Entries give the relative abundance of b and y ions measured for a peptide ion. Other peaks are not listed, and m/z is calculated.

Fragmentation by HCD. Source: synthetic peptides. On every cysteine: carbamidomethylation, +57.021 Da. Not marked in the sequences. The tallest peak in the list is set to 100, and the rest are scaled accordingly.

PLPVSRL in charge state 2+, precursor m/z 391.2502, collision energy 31
<pre>
571.356 100 (y5)
286.182 16 (y5^2)
474.303 13 (y4)
375.235 11 (y3)
211.144 10 (b2)
684.440 6 (y6)
</pre>

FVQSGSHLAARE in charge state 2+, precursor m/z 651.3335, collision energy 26
<pre>
528.265 100 (y10^2)
927.464 77 (y9)
577.807 64 (b11^2)
1055.523 52 (y10)
519.256 44 (b5)
375.199 39 (y3)
446.236 30 (y4)
247.144 28 (b2)
840.432 28 (y8)
696.379 18 (y6)
559.320 15 (y5)
856.431 14 (b8)
783.411 13 (y7)
464.238 11 (b9^2)
743.347 10 (b7)
304.162 8 (y2)
148.060 7 (y1)
462.235 7 (b4)
998.505 4 (b10)
606.288 2 (b6)
</pre>

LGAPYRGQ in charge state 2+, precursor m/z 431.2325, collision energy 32
<pre>
620.315 100 (y5)
748.374 71 (y7)
171.113 58 (b2)
310.661 43 (y5^2)
147.076 31 (y1)
523.262 30 (y4)
691.352 14 (y6)
242.150 9 (b3)
360.199 3 (y3)
</pre>

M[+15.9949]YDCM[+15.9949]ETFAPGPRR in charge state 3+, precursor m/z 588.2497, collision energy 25
<pre>
726.822 100 (y12^2)
669.308 36 (y11^2)
808.353 29 (y13^2)
515.775 21 (y9^2)
311.106 15 (b2)
589.293 15 (y10^2)
451.254 14 (y8^2)
291.677 9 (y5^2)
426.133 8 (b3)
327.196 7 (y6^2)
400.730 5 (y7^2)
175.119 2 (y1)
582.347 2 (y5)
586.164 2 (b4)
243.151 1 (y4^2)
</pre>

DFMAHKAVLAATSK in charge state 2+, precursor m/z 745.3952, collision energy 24
<pre>
687.882 100 (y13^2)
760.456 86 (y8)
614.348 79 (y12^2)
513.309 68 (y10^2)
888.551 68 (y9)
730.334 58 (b6)
1025.610 51 (y10)
602.239 25 (b5)
263.103 23 (b2)
548.827 23 (y11^2)
900.440 23 (b8)
1155.598 23 (b11)
147.113 21 (y1)
689.419 21 (y7)
1084.561 21 (b10)
234.145 16 (y2)
335.193 16 (y3)
628.826 16 (b12^2)
394.143 14 (b3)
</pre>

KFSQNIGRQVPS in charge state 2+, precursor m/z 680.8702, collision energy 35
<pre>
203.103 100 (y2)
1085.570 93 (y10)
530.288 51 (b9^2)
579.823 49 (b10^2)
1232.638 44 (y11)
643.352 38 (y6)
870.479 32 (y8)
276.171 23 (b2)
1158.638 22 (b10)
756.436 21 (y7)
998.538 21 (y9)
466.259 20 (b8^2)
1059.569 12 (b9)
931.511 11 (b8)
628.349 6 (b11^2)
363.203 5 (b3)
586.331 5 (y5)
718.388 5 (b6)
302.171 4 (y3)
491.261 2 (b4)
605.304 2 (b5)
775.410 1 (b7)
</pre>

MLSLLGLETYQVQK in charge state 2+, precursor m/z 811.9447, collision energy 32
<pre>
1065.557 100 (y9)
1178.642 50 (y10)
332.164 40 (b3)
245.132 39 (b2)
895.452 32 (y7)
766.409 24 (y6)
1008.536 19 (y8)
374.240 18 (y3)
665.362 18 (y5)
1378.758 17 (y12)
502.298 16 (y4)
147.113 15 (y1)
445.248 14 (b4)
275.171 9 (y2)
1291.726 8 (y11)
558.332 3 (b5)
615.353 3 (b6)
</pre>